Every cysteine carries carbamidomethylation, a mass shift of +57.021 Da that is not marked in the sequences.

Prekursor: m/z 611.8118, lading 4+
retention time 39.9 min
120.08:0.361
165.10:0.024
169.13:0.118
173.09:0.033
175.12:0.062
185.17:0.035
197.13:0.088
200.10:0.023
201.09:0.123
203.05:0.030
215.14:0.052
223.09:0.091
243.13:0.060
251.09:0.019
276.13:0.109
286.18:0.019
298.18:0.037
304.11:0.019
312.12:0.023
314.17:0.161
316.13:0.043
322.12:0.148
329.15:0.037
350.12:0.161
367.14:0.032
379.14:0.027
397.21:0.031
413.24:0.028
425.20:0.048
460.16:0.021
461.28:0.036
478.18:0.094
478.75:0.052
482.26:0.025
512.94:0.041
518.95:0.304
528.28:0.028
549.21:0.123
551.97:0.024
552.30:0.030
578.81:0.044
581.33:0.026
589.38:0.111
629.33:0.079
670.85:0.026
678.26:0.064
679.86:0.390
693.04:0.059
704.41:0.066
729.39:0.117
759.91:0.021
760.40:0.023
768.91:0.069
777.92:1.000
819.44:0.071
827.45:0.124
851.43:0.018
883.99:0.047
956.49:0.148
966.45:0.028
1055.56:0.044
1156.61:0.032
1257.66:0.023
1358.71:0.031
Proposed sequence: [Acetyl]-CFQAEIVPVTTTVHDDKGTKR, high
Modifications: acetylation on the N-terminus; Molecular formula: C105H170N30O35S; Calculated mass: 2443.2166 Da; Share of listed intensity explained: 86%; Source protein: 3-ketoacyl-CoA thiolase, peroxisomal (ACAA1, P09110); Residues: 218-238; Protein's organism: Homo sapiens; Neutral mass: 2443.218 Da; Stretches of unproven order: G18-K20
Marked peaks: 175.12 y1; 461.28 y4; 589.38 y5; 197.13 y5+++; 704.41 y6; 819.44 y7; 956.49 y8; 478.75 y8++; 1055.56 y9; 528.28 y9++; 1156.61 y10; 578.81 y10++; 1257.66 y11; 629.33 y11++; 1358.71 y12; 679.86 y12++; 729.39 y13++; 777.92 y14++; 518.95 y14+++; 827.45 y15++; 551.97 y15+++; 883.99 y16++; 203.05 b1; 350.12 b2; 478.18 b3; 549.21 b4; 678.26 b5; 670.85 y12-H2O++; 768.91 y14-H2O++; 460.16 b3-H2O; 322.12 a2; 173.09 int AE-CO; 200.10 int QA; 201.09 int AE; 215.14 int EI-CO; 243.13 int EI; 276.13 int FQ; 298.18 int PVT; 314.17 int AEI; 329.15 int QAE; 413.24 int AEIV; 120.08 immonium F; 552.30 y15+++ isotope

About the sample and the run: The biological material was derived from Homo sapiens. Ion dissociation was performed by HCD.